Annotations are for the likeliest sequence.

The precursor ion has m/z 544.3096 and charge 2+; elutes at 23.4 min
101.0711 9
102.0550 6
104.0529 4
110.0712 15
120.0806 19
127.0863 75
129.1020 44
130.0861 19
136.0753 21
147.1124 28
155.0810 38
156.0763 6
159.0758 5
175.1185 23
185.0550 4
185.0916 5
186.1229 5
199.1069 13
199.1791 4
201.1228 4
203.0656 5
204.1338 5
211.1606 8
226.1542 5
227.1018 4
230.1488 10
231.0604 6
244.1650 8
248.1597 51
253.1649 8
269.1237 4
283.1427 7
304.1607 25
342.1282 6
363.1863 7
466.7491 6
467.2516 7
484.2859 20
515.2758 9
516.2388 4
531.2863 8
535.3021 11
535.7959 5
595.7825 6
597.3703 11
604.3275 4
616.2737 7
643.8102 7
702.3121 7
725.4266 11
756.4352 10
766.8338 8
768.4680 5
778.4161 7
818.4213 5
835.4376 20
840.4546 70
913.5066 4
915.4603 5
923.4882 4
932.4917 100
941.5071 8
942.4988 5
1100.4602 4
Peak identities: y1 147.11; y2 248.16; y3 363.19; y5 604.33; y7 818.42; b4 484.29; b5 597.37; b6 725.43; b7 840.45; b8 941.51; y1-H2O 129.10; y1-NH3 130.09; y2-H2O 230.15; b2-NH3 253.16; b8-H2O 923.49; a8 913.51; p-H2O(2+) 535.30; p-NH3(2+) 535.80; Q immonium 101.07
Candidates:
  LRVDLQDTK - 99%
Chemical formula: C46H82N14O16 | Calculated monoisotopic mass: 1086.6033 Da | Intensity explained: 37% | Bonds covered: 6 of 8 | Neutral mass: 1086.605 Da

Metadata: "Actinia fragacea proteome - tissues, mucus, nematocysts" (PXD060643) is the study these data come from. Sample organism: Actinia fragacea. Sample details: material: nematocysts; extract: SDT buffer protein extract, trypsin digest. Peptides were produced with trypsin as the protease. Instrument used: Q Exactive HF.